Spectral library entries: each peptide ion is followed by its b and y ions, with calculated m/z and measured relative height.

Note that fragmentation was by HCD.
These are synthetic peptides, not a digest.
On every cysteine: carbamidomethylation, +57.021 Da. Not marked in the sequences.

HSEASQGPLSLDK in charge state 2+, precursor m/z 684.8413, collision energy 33
147.113 80 y1
225.098 100 b2
262.140 95 y2
349.149 12 b7^2
354.141 18 b3
375.224 22 y3
397.675 11 b8^2
425.178 19 b4
454.217 7 b9^2
462.256 39 y4
497.733 7 b10^2
512.210 11 b5
697.290 30 b7
729.414 34 y7
907.427 17 b9
944.505 22 y9
994.459 14 b10
1015.542 26 y10
1144.584 39 y11
1222.570 10 b12
1231.616 55 y12

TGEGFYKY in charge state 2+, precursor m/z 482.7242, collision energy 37
159.076 100 b2
182.081 33 y1
288.119 8 b3
310.176 96 y2
339.168 2 y5^2
473.239 30 y3
620.308 4 y4
677.329 22 y5
806.372 7 y6
863.393 18 y7

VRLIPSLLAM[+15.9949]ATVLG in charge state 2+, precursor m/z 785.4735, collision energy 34
189.123 24 y2
369.261 9 b3
390.261 15 b7^2
446.803 52 b8^2
555.839 61 b10^2
579.398 9 b5
591.357 18 b11^2
641.881 13 b12^2
666.430 9 b6
779.514 66 b7
892.598 95 b8
963.635 100 b9
1110.670 24 b10
1181.708 9 b11
1282.755 11 b12
1381.824 13 b13

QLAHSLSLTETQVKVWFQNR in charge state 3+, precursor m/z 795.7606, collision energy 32
175.119 42 y1
242.150 37 b2
289.162 8 y2
313.187 22 b3
417.220 13 y3
489.269 10 y7^2
537.278 7 b5
564.289 42 y4
653.357 11 y10^2
750.368 97 y5
768.402 12 y12^2
849.437 100 y6
868.460 22 y14^2
925.002 20 y15^2
968.518 34 y16^2
977.532 79 y7
1037.047 11 y17^2
1072.566 20 y18^2
1076.600 38 y8
1080.568 13 b10

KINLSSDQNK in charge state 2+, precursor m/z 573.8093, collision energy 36
147.113 52 y1
242.186 8 b2
261.156 39 y2
389.214 26 y3
504.241 21 y4
591.273 37 y5
643.377 7 b6
678.305 85 y6
758.404 24 b7
791.389 30 y7
905.432 100 y8
1000.506 11 b9

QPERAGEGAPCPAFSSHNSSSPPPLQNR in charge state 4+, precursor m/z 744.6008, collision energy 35
175.119 12 y1
226.119 3 b2
289.162 8 y2
314.182 9 y5^2
362.709 34 y6^2
411.235 23 y7^2
417.220 11 y3
448.715 1 b9^2
530.305 7 y4
627.357 56 y5
667.334 7 y12^2
710.850 3 y13^2
724.410 76 y6
751.331 15 b22^3
754.366 4 y14^2
768.363 8 b7
821.463 100 y7
825.385 6 b8
827.900 4 y15^2
863.419 5 y16^2
896.414 22 b26^3
896.422 22 b9
908.495 28 y8
911.945 20 y17^2
991.961 3 y18^2
993.475 3 b10
995.527 21 y9
1040.487 3 y19^2
1082.559 31 y10
1126.493 3 b22^2
1153.505 2 b11
1196.602 26 y11
1333.661 7 y12
1420.693 5 y13
1507.725 3 y14

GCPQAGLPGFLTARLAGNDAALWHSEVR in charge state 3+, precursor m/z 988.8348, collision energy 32
175.119 14 y1
218.059 18 b2
274.187 15 y2
443.171 5 b4
490.262 4 y4
514.208 9 b5
571.229 5 b6
627.321 6 y5
684.313 11 b7
770.409 3 b15^2
813.400 5 y6
883.458 2 y16^2
926.484 4 y7
933.982 3 y17^2
990.524 8 y18^2
997.521 2 y8
1068.558 24 y9
1092.569 5 y20^2
1141.095 100 y21^2
1197.637 7 y22^2
1226.148 26 y23^2
1261.667 25 y24^2
1325.696 3 y25^2
1374.222 8 y26^2
1539.810 2 b15

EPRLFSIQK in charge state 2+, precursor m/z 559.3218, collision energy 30
147.113 20 y1
275.171 9 y2
365.698 1 b6^2
383.204 1 b3
388.255 2 y3
422.240 1 b7^2
446.274 1 y7^2
475.287 3 y4
494.801 100 y8^2
496.288 1 b4
622.356 2 y5
643.356 2 b5
730.388 12 b6
735.440 1 y6
843.472 29 b7
891.541 1 y7
971.531 14 b8

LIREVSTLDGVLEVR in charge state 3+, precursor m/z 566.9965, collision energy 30
175.119 8 y1
227.175 3 b2
258.661 6 y4^2
274.187 22 y2
308.195 2 y5^2
349.713 1 b6^2
383.277 1 b3
400.237 3 b7^2
403.230 27 y3
450.761 1 y8^2
456.779 2 b8^2
512.319 3 b4
514.293 4 b9^2
516.314 100 y4
542.803 6 b10^2
592.338 1 b11^2
611.388 17 b5
615.382 13 y5
672.404 57 y6
698.420 13 b6
713.401 1 b13^2
736.907 3 y13^2
787.431 78 y7
799.467 55 b7
900.515 7 y8
912.551 14 b8
1001.563 1 y9
1027.578 9 b9
1084.600 32 b10
1183.668 6 b11

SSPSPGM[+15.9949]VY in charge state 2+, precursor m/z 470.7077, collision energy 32
175.071 29 b2
182.081 100 y1
281.150 14 y2
485.206 4 y4
513.230 7 b6
660.266 14 b7
759.334 6 b8